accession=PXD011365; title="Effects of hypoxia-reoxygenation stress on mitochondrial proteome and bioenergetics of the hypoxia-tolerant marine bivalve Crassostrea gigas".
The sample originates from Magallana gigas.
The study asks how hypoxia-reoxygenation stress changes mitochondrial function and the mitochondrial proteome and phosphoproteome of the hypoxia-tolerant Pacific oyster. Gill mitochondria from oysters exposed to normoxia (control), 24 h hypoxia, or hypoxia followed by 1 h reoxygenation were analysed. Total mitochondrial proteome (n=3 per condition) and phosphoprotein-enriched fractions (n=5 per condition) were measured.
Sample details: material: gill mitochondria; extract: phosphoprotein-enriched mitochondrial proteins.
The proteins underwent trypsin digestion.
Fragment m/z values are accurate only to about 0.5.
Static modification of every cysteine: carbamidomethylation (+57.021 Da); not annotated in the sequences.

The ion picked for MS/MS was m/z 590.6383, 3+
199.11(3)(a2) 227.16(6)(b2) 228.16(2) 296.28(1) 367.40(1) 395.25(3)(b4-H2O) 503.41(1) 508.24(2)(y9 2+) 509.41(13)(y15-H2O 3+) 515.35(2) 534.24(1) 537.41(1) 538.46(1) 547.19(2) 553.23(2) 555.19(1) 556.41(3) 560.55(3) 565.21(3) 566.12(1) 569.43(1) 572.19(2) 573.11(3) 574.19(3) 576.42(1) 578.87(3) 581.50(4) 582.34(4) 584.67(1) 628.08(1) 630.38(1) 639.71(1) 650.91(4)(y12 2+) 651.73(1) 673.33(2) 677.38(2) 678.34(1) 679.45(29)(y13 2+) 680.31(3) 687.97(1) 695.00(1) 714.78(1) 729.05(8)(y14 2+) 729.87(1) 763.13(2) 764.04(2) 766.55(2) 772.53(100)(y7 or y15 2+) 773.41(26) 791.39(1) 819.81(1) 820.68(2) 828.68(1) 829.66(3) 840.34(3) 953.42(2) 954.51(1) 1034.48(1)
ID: ILSVGLGDENVSQSSHK
P(correct): 99%
Other candidates: n/a
Modified residues: none | Calculated mass: 1768.8955 Da | Mass error: -1.4 ppm | Share of listed intensity explained: 60% | Cleavages seen: 5 of 16 | Order not fixed by the main ion series: L6-D8, E9-K17